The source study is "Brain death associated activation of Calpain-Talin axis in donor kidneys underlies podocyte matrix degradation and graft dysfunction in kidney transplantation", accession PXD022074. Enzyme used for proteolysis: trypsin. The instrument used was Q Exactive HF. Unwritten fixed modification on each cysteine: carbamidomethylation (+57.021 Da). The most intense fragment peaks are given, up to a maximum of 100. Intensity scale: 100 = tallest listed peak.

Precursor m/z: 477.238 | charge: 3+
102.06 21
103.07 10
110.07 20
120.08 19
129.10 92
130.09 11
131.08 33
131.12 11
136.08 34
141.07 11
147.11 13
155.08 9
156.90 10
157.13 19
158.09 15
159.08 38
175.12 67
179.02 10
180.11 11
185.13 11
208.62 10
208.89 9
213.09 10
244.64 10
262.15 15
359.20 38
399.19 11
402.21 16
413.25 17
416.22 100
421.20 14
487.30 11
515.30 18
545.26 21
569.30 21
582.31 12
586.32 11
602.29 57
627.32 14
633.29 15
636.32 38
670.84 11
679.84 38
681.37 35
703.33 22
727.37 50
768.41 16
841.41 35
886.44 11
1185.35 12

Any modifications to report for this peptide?
No, none.

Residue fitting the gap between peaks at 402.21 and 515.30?
The distance between the peaks is 113.09, which fits the residue mass of leucine or isoleucine (L/I), 113.08.

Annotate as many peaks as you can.
- 175.12: y1
- 262.15: y2
- 359.20: y3
- 180.11: y3++
- 416.22: y4
- 208.62: y4++
- 545.26: y5
- 602.29: y6
- 703.33: y7
- 636.32: y12++
- 679.84: y13++
- 159.08: b2
- 402.21: b4
- 515.30: b5
- 727.37: b7
- 158.09: y1-NH3
- 399.19: y4-NH3
- 627.32: y12-H2O++
- 670.84: y13-H2O++
- 141.07: b2-H2O
- 131.08: a2
- 487.30: a5
- 155.08: internal GP
- 213.09: internal PD
- 102.06: imm(E)

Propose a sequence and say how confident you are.
ASSRLPDTGEGPSR
Conf.: 0.99